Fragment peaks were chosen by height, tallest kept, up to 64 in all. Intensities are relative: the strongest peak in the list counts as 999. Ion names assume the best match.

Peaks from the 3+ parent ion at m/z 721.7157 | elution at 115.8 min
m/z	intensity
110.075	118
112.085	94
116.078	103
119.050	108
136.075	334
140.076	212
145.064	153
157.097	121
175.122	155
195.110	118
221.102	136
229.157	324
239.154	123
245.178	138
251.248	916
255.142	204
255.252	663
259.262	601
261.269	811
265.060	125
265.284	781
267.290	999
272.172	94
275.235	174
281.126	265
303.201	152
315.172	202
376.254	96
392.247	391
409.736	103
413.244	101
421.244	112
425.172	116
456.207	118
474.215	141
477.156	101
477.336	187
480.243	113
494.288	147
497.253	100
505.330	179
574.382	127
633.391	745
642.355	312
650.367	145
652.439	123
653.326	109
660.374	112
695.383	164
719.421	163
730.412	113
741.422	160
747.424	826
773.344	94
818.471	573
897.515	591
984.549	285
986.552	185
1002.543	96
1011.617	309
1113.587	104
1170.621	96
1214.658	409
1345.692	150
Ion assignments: {"y1": 175.122, "y2": 272.172, "y5": 642.355, "y6": 741.422, "y8": 897.515, "y9": 984.549, "y10": 1113.587, "y11": 1214.658, "y12": 1345.692, "b1": 392.247, "b2": 505.330, "b3": 633.391, "b4": 747.424, "b5": 818.471, "y2-NH3": 255.142, "b4-NH3": 730.412, "a2": 477.336}
Candidate: (tmtpro)-SLQNAMTESGVVLQEPR, very high, 99%
PTMs: a TMTpro tag on the N-terminus
Intensity explained: 34%
Backbone bonds with an ion: 13 of 16
Protein's organism: Cricetulus griseus
Observed mass: 2162.125 Da

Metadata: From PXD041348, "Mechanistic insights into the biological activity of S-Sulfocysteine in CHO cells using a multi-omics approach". Organism: Cricetulus griseus. The sample: run type: fraction series; strain: CHO-K1 GS; material: cells; extract: tryptic peptides, high pH reversed-phase fraction; fraction: fraction 2. Digestion of the proteins employed trypsin. Instrument: timsTOF Pro.